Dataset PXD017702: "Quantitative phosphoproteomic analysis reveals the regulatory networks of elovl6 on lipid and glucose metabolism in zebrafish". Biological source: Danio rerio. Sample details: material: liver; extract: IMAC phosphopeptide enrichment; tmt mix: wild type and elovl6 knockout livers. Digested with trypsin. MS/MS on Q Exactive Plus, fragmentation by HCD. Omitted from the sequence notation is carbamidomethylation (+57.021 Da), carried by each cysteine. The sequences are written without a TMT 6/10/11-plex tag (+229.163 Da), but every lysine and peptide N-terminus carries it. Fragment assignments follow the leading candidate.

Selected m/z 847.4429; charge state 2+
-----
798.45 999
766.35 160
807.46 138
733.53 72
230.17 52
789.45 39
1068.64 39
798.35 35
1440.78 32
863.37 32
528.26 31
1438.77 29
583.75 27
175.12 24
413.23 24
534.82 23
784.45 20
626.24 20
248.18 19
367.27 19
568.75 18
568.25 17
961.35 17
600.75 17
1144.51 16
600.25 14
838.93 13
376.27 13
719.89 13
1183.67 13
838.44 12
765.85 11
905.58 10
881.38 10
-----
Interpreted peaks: {"376.27": "y1 +K", "733.53": "y2 +K", "905.58": "y4 +GD", "1068.64": "y5 +Y", "534.82": "y5++", "1183.67": "y6 +D", "626.24": "b4", "961.35": "b7 +YGD", "413.23": "b3-H3PO4", "528.26": "b4-H3PO4", "863.37": "b7-H3PO4", "798.45": "precursor-H3PO4++", "838.44": "precursor-H2O++", "230.17": "intact tag", "838.93": "precursor-H2O++ isotope"}
Best match: GGS(ph)DYGDKK
Reliability: 99%
Close rivals: nothing close
Calculated mass: 1692.8693 Da; Explained intensity: 68%; Bond coverage: 5 of 8; From protein: Nuclear casein kinase and cyclin-dependent kinase substrate 1 (nucks1a, Q66I37); Residues: 90-98; Precursor neutral mass: 1692.871 Da; Termini: one end was not made by the enzyme; Residues the ladder does not order: G1-S3, G6-D7